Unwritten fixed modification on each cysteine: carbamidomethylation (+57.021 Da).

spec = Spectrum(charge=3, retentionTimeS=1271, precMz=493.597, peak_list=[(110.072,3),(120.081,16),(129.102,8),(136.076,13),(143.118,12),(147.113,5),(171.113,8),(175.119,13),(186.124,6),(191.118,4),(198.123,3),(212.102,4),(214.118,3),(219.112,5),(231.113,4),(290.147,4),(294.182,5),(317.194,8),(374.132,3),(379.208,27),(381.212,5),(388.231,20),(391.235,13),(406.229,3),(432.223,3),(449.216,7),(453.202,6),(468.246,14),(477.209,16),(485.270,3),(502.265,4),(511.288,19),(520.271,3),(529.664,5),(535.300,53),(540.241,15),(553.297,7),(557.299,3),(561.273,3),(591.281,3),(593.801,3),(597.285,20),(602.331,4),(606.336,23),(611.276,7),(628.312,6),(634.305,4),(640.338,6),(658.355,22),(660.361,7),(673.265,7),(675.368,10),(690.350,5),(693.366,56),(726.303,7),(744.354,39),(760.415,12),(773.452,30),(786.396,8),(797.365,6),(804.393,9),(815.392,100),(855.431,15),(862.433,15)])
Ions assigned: 175.119 y1; 317.194 y3; 388.231 y4; 535.300 y5; 606.336 y6; 693.366 y7; 511.288 b5; 658.355 b6; 804.393 y8-NH3; 855.431 b8-H2O; 214.118 internal AAA; 120.081 imm(F)
Best hit: KPTPSFQSAFAAAR
Probability correct: 99%
Could also be: none found
Mods: none
Share of listed intensity explained: 33%
Cleavages seen: 8 of 13
Residues the ladder does not order: K1-S5

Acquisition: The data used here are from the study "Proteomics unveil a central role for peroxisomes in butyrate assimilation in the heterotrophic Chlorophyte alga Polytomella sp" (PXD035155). Species sampled: Polytomella sp. SAG 198.80. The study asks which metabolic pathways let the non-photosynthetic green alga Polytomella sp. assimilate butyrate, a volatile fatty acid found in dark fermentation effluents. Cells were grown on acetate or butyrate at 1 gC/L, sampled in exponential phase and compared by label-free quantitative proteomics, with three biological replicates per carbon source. Sample details: strain: SAG 198.80; material: cells; medium: HBP medium with butyrate (1 gC/L); time: exponential growth phase. Proteins were subjected to digestion with trypsin. The peptides were measured on Q Exactive HF.